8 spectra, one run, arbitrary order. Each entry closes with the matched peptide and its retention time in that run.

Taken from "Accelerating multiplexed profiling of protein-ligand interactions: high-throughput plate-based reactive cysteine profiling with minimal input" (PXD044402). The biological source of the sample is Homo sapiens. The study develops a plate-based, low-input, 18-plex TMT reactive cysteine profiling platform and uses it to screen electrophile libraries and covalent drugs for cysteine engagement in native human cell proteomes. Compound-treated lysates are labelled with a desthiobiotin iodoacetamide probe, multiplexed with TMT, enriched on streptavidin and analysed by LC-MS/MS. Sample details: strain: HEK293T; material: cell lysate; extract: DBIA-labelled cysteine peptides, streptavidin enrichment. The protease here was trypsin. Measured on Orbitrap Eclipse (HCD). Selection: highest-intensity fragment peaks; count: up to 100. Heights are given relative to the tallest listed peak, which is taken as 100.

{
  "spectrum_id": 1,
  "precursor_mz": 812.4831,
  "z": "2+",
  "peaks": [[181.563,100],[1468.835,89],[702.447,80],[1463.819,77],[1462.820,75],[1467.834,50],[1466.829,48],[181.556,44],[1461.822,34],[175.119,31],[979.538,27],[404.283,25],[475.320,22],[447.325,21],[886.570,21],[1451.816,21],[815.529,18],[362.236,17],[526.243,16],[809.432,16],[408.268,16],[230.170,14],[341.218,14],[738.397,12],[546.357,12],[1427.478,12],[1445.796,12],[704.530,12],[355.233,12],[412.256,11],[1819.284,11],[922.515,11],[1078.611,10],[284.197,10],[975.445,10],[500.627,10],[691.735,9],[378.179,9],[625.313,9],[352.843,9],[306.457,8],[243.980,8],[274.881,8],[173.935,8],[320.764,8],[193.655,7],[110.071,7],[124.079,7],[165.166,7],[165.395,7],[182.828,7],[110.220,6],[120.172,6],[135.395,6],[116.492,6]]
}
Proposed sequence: (tmtpro)-GLAVGIALVMYGR
Assignment confidence: 99%
Assignments: 175.119 = y1 | 526.243 = y4 | 625.313 = y5 | 738.397 = y6 | 809.432 = y7 | 922.515 = y8 | 979.538 = y9 | 1078.611 = y10 | 362.236 = b1 | 475.320 = b2 | 546.357 = b3 | 702.447 = b5 | 815.529 = b6 | 886.570 = b7 | 378.179 = y3-NH3 | 447.325 = a2 | 284.197 = internal-LAV | 341.218 = internal-LAVG | 355.233 = internal-GIAL
Elution time: 115.5 minutes

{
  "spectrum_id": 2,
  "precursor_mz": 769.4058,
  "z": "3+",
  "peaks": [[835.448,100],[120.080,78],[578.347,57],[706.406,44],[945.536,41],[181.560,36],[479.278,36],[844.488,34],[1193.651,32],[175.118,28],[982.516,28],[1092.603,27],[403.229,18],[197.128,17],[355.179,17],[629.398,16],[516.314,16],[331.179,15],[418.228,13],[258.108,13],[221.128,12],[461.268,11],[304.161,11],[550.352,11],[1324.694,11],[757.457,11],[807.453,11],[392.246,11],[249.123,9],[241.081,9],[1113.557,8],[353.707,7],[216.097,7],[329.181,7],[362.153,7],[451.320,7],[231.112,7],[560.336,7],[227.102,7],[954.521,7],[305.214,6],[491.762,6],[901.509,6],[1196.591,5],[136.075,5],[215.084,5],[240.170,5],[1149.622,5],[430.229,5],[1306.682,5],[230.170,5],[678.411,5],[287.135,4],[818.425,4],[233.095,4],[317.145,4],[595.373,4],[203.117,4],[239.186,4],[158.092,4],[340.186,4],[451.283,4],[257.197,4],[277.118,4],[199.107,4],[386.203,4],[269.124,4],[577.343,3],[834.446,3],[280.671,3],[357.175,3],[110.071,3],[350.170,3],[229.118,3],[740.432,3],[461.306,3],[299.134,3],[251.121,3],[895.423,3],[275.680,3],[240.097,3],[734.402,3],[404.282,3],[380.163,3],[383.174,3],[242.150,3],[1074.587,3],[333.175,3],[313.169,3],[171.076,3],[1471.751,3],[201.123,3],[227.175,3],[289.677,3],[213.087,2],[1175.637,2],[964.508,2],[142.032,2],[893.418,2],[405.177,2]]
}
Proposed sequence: (tmtpro)-SSVQEFMTFTSQLIVER
Assignment confidence: 99%
Assignments: 175.118 = y1 | 304.161 = y2 | 403.229 = y3 | 516.314 = y4 | 629.398 = y5 | 757.457 = y6 | 844.488 = y7 | 945.536 = y8 | 1092.603 = y9 | 1193.651 = y10 | 1324.694 = y11 | 1471.751 = y12 | 392.246 = b1 | 479.278 = b2 | 578.347 = b3 | 706.406 = b4 | 835.448 = b5 | 982.516 = b6 | 1113.557 = b7 | 158.092 = y1-NH3 | 287.135 = y2-NH3 | 386.203 = y3-NH3 | 740.432 = y6-NH3 | 1074.587 = y9-H2O | 1175.637 = y10-H2O | 1306.682 = y11-H2O | 461.268 = b2-H2O | 560.336 = b3-H2O | 818.425 = b5-NH3 | 964.508 = b6-H2O | 1196.591 = b8-H2O | 451.283 = a2 | 550.352 = a3 | 678.411 = a4 | 807.453 = a5 | 954.521 = a6 | 201.123 = internal-VE-CO | 215.084 = internal-MT-H2O | 216.097 = internal-SQ | 221.128 = internal-TF-CO | 227.175 = internal-LI | 229.118 = internal-VE | 231.112 = internal-TF-H2O | 233.095 = internal-MT | 240.097 = internal-QE-H2O | 242.150 = internal-QL | 249.123 = internal-TF | 258.108 = internal-QE | 277.118 = internal-EF | 299.134 = internal-TSQ-H2O | 317.145 = internal-TSQ | 329.181 = internal-SQL | 350.170 = internal-TFT | 357.175 = internal-VQE | 362.153 = internal-FMT-H2O | 380.163 = internal-FMT | 405.177 = internal-QEF | 430.229 = internal-TSQL | 120.080 = imm. F | 305.214 = whole tag
Elution time: 140.2 minutes

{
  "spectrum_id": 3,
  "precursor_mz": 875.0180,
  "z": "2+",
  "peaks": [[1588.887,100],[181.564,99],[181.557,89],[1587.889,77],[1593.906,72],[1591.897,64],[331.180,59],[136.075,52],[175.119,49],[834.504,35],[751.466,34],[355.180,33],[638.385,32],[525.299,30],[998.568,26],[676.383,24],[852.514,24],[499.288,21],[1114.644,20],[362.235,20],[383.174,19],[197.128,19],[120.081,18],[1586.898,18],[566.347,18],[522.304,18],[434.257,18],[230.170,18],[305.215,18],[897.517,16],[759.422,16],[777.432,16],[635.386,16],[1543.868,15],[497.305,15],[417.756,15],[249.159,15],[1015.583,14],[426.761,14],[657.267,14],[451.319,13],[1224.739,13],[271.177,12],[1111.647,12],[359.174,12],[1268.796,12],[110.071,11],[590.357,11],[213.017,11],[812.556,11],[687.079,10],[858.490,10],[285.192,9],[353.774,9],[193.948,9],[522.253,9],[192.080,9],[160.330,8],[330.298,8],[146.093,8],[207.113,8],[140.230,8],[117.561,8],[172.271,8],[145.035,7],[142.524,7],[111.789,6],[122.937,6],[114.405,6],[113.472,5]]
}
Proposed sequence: (tmtpro)-GYLLTYVIAYIR
Assignment confidence: 99%
Assignments: 175.119 = y1 | 522.304 = y4 | 635.386 = y5 | 897.517 = y7 | 998.568 = y8 | 1111.647 = y9 | 1224.739 = y10 | 362.235 = b1 | 525.299 = b2 | 638.385 = b3 | 751.466 = b4 | 852.514 = b5 | 1015.583 = b6 | 1114.644 = b7 | 271.177 = y2-NH3 | 834.504 = b5-H2O | 497.305 = a2 | 136.075 = imm. Y | 305.215 = whole tag
Elution time: 153.1 minutes

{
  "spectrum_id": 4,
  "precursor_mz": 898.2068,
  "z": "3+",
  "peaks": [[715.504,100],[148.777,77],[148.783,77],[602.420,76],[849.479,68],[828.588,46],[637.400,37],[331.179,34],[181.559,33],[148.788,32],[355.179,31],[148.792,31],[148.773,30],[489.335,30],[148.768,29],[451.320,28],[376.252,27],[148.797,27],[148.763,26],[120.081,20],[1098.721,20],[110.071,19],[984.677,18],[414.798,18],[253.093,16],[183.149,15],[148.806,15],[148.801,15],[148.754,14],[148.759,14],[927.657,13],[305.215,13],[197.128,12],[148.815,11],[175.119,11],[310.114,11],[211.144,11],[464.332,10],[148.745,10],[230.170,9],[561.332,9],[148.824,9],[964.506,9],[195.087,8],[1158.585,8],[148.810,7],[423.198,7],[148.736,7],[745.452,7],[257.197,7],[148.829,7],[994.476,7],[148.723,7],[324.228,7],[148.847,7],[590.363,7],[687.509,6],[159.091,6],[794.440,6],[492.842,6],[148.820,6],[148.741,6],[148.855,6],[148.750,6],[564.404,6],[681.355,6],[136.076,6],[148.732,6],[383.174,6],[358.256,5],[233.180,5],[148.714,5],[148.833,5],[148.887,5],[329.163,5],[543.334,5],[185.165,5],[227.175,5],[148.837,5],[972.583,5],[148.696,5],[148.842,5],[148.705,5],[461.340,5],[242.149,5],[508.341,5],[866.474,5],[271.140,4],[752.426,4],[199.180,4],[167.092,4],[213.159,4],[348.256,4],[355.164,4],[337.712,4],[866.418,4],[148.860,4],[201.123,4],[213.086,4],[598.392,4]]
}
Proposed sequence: (tmtpro)-ALLIIVGNPLLLGHDPDWK(tmtpro)
Assignment confidence: 99%
Assignments: 451.320 = y1 | 637.400 = y2 | 752.426 = y3 | 849.479 = y4 | 964.506 = y5 | 1158.585 = y7 | 376.252 = b1 | 489.335 = b2 | 602.420 = b3 | 715.504 = b4 | 828.588 = b5 | 927.657 = b6 | 984.677 = b7 | 1098.721 = b8 | 348.256 = a1 | 461.340 = a2 | 687.509 = a4 | 271.140 = internal-VGN | 310.114 = internal-GHD | 324.228 = internal-PLL | 423.198 = internal-LGHD | 110.071 = imm. H | 159.091 = imm. W | 305.215 = whole tag
Elution time: 153.7 minutes

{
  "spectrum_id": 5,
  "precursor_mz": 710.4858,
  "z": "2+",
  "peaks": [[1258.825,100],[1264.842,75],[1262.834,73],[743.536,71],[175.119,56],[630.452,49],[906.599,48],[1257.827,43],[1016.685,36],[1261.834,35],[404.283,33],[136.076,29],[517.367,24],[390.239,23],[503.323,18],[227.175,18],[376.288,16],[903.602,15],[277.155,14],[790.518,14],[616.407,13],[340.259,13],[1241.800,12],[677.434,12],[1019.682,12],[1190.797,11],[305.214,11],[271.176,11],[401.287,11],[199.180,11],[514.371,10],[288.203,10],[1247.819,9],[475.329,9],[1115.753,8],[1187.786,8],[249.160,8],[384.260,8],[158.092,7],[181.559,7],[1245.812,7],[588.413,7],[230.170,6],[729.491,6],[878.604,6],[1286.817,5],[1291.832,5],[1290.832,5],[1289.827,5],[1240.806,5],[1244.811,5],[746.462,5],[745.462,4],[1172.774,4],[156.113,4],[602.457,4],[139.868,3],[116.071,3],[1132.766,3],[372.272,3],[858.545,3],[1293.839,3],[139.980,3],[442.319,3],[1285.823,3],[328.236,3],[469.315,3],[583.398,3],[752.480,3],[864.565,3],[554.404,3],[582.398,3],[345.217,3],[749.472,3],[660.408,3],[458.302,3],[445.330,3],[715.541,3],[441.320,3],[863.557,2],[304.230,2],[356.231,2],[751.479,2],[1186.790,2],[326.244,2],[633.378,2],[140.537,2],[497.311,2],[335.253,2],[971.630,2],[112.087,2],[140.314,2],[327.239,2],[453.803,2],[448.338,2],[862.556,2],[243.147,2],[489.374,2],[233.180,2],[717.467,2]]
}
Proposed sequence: (tmtpro)-VLLLYILLR
Assignment confidence: 99%
Assignments: 175.119 = y1 | 288.203 = y2 | 401.287 = y3 | 514.371 = y4 | 677.434 = y5 | 790.518 = y6 | 903.602 = y7 | 1016.685 = y8 | 404.283 = b1 | 517.367 = b2 | 630.452 = b3 | 743.536 = b4 | 906.599 = b5 | 1019.682 = b6 | 1132.766 = b7 | 158.092 = y1-NH3 | 271.176 = y2-NH3 | 384.260 = y3-NH3 | 660.408 = y5-NH3 | 376.288 = a1 | 489.374 = a2 | 602.457 = a3 | 715.541 = a4 | 878.604 = a5 | 199.180 = internal-LL-CO | 227.175 = internal-LL | 249.160 = internal-LY-CO | 277.155 = internal-LY | 340.259 = internal-LLL | 390.239 = internal-LLY | 503.323 = internal-LLLY | 112.087 = imm. R-NH3 | 136.076 = imm. Y | 305.214 = whole tag
Elution time: 178.9 minutes

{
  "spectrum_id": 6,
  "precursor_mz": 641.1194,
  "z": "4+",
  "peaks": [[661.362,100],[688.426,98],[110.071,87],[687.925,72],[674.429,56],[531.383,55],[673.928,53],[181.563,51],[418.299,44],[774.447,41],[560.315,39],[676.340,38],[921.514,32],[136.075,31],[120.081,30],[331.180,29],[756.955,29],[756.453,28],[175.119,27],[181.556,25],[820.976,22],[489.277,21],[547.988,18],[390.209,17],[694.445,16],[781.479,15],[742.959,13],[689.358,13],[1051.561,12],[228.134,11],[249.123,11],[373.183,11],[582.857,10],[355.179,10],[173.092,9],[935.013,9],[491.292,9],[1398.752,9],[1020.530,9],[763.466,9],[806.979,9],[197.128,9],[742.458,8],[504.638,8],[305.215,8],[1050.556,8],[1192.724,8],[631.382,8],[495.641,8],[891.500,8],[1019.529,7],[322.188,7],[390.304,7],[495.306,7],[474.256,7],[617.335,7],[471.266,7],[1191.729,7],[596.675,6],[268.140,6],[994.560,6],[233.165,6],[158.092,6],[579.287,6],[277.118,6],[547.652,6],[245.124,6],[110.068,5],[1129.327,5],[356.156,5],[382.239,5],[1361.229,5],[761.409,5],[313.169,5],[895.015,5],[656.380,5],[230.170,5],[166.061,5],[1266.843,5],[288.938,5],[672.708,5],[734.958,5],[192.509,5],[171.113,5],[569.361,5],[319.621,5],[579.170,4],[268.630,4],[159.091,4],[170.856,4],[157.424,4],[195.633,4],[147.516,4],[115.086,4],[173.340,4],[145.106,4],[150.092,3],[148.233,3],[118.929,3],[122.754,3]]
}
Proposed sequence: (tmtpro)-LLYSVQRPLHEFITAVQSR
Assignment confidence: 99%
Assignments: 175.119 = y1 | 390.209 = y3 | 489.277 = y4 | 560.315 = y5 | 661.362 = y6 | 774.447 = y7 | 921.514 = y8 | 1050.556 = y9 | 418.299 = b1 | 531.383 = b2 | 694.445 = b3 | 781.479 = b4 | 582.857 = b7++ | 631.382 = b8++ | 687.925 = b9++ | 756.453 = b10++ | 504.638 = b10+++ | 820.976 = b11++ | 547.652 = b11+++ | 596.675 = b12+++ | 158.092 = y1-NH3 | 245.124 = y2-NH3 | 373.183 = y3-NH3 | 471.266 = y4-H2O | 763.466 = b4-H2O | 390.304 = a1 | 171.113 = internal-AV | 173.092 = internal-TA | 228.134 = internal-VQ | 249.123 = internal-EF-CO | 277.118 = internal-EF | 495.306 = internal-QRPL | 110.071 = imm. H | 120.081 = imm. F | 136.075 = imm. Y | 305.215 = whole tag | 688.426 = b9++ isotope | 756.955 = b10++ isotope
Elution time: 105.8 minutes

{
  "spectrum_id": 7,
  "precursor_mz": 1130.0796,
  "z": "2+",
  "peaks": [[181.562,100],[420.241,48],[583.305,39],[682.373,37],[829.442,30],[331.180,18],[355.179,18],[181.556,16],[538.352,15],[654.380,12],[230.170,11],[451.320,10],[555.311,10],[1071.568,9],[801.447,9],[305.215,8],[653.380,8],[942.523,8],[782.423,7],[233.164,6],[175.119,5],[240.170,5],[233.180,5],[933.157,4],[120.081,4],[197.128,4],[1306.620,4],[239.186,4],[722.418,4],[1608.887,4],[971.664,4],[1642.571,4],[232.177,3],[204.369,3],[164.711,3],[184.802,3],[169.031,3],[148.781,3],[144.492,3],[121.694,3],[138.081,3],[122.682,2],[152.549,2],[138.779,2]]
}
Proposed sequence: (tmtpro)-DYVFIEFC(cam)VEDSK(tmtpro)
Assignment confidence: 99%
Assignments: 451.320 = y1 | 538.352 = y2 | 653.380 = y3 | 782.423 = y4 | 420.241 = b1 | 583.305 = b2 | 682.373 = b3 | 829.442 = b4 | 942.523 = b5 | 1071.568 = b6 | 555.311 = a2 | 654.380 = a3 | 801.447 = a4 | 120.081 = imm. F | 305.215 = whole tag
Elution time: 102.9 minutes

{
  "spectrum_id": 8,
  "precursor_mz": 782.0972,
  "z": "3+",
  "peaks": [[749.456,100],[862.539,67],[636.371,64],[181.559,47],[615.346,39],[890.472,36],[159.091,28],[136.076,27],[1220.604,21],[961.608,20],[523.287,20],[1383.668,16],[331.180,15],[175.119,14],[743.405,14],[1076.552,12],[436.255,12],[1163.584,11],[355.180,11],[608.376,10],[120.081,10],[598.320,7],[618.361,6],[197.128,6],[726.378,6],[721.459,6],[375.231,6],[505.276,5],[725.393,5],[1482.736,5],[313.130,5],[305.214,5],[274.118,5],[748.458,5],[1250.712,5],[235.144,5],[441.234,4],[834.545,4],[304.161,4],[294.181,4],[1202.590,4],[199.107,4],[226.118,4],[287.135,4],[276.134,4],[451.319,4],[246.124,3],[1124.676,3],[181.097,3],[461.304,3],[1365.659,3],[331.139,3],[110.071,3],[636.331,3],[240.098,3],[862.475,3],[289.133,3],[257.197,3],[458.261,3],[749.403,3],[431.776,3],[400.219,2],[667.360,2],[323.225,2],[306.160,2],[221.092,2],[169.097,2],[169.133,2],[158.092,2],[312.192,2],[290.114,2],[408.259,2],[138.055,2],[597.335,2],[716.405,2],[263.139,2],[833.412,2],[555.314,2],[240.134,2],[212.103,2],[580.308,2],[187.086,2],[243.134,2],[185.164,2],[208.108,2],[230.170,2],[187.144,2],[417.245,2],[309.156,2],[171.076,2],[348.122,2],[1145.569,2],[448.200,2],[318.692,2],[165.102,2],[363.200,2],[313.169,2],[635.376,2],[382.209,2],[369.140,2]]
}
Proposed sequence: (tmtpro)-MSLLLVYGSWFQPTIER
Assignment confidence: 99%
Assignments: 175.119 = y1 | 304.161 = y2 | 417.245 = y3 | 615.346 = y5 | 743.405 = y6 | 890.472 = y7 | 1076.552 = y8 | 1163.584 = y9 | 1220.604 = y10 | 1383.668 = y11 | 1482.736 = y12 | 436.255 = b1 | 523.287 = b2 | 636.371 = b3 | 749.456 = b4 | 862.539 = b5 | 961.608 = b6 | 1124.676 = b7 | 158.092 = y1-NH3 | 287.135 = y2-NH3 | 400.219 = y3-NH3 | 597.335 = y5-H2O | 598.320 = y5-NH3 | 725.393 = y6-H2O | 726.378 = y6-NH3 | 363.200 = y6-H2O++ | 1145.569 = y9-H2O | 1202.590 = y10-H2O | 1365.659 = y11-H2O | 505.276 = b2-H2O | 618.361 = b3-H2O | 1250.712 = b9-H2O | 408.259 = a1 | 608.376 = a3 | 721.459 = a4 | 834.545 = a5 | 181.097 = internal-PT-H2O | 199.107 = internal-PT | 221.092 = internal-YG | 226.118 = internal-QP | 235.144 = internal-VY-CO | 243.134 = internal-IE | 246.124 = internal-SW-CO | 263.139 = internal-VY | 274.118 = internal-SW | 276.134 = internal-FQ | 294.181 = internal-PTI-H2O | 312.192 = internal-PTI | 313.130 = internal-GSW-H2O | 331.139 = internal-GSW | 441.234 = internal-PTIE | 120.081 = imm. F | 136.076 = imm. Y | 159.091 = imm. W | 305.214 = whole tag
Elution time: 161.0 minutes